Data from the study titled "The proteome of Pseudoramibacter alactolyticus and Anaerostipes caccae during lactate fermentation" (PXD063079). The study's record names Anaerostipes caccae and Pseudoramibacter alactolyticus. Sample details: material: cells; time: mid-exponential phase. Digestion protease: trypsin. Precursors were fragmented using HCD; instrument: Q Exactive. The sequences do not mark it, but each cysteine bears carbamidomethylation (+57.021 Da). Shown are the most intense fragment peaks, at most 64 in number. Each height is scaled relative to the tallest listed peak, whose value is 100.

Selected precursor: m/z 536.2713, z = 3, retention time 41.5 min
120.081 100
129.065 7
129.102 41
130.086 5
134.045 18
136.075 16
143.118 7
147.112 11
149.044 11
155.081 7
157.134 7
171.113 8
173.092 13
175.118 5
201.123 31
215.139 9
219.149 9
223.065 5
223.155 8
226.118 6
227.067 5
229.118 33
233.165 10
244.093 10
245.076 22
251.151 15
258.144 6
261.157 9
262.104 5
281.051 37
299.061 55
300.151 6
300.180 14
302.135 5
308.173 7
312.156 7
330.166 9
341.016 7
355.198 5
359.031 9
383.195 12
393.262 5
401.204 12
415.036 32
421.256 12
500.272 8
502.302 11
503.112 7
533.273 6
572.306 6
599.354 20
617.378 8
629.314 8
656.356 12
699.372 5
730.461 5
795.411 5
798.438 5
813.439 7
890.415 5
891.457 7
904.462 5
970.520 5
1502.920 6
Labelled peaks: immonium F 120.081 | b2 229.118 | a2 201.123 | y2-NH3 245.076 | y1 134.045 | b4-H2O 383.195 | b4 401.204 | y2-H2O 244.093 | b3 330.166 | b5 500.272 | b6 629.314 | b3-H2O 312.156 | b8 813.439 | internal KEQF 533.273 | y2 262.104 | internal ETA 302.135
Top hit: VETAVEALKEQFQD [0.99]
Modified residues: none
Chemical formula: C70H111N17O26
Calculated monoisotopic mass: 1605.7886 Da
Precursor error: +2.1 ppm
Explained intensity: 36%
Bonds covered: 8 of 13
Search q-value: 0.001